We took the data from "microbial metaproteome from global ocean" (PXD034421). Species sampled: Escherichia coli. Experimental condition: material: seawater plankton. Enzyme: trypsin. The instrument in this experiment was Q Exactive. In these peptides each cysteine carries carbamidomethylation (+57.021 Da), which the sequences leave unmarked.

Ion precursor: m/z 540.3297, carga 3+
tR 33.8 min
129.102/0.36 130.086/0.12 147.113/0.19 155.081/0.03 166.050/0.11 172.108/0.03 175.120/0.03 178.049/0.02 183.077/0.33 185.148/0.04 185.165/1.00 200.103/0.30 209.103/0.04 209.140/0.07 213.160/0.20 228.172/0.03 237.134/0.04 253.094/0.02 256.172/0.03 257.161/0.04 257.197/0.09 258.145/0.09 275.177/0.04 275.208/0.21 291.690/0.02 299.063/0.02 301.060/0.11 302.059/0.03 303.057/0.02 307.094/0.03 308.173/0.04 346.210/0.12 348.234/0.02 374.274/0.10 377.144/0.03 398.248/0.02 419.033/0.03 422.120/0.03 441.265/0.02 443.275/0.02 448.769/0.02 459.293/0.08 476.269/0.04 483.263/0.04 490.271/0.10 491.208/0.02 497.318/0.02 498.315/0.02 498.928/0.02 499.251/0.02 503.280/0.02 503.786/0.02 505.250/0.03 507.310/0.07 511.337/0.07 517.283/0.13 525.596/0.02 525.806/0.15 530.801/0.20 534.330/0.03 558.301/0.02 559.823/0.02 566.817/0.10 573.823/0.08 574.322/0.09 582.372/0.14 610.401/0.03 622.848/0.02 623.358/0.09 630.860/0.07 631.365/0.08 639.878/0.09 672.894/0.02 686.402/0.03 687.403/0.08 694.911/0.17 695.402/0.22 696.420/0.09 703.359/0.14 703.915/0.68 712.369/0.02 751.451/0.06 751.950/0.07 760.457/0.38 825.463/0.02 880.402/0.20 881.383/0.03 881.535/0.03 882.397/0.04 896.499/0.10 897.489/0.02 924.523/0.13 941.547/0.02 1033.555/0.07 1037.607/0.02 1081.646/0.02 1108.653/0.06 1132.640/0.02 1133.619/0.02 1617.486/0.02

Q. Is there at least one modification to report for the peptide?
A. No, none to report.

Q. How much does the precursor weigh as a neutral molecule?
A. In daltons, 1617.967, from (m/z − 1.00728) × 3.

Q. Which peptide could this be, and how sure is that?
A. VIQRLQGEIAHVKK
Assignment confidence: confident, 99%

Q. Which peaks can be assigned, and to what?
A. {"147.11": "y1", "275.21": "y2", "374.27": "y3", "511.34": "y4", "256.17": "y4++", "582.37": "y5", "291.69": "y5++", "348.23": "y6++", "881.54": "y8", "441.27": "y8++", "639.88": "y11++", "703.92": "y12++", "760.46": "y13++", "507.31": "y13+++", "213.16": "b2", "497.32": "b4", "610.40": "b5", "398.25": "b7++", "924.52": "b8", "1037.61": "b9", "1108.65": "b10", "623.36": "b11++", "672.89": "b12++", "129.10": "y1-H2O", "130.09": "y1-NH3", "257.20": "y2-H2O", "631.37": "y11-NH3++", "694.91": "y12-H2O++", "695.40": "y12-NH3++", "751.45": "y13-H2O++", "751.95": "y13-NH3++", "185.17": "a2", "534.33": "parent-H2O+++", "209.10": "AH internal", "209.14": "HV-CO internal", "228.17": "VK internal", "237.13": "HV internal", "308.17": "AHV internal"}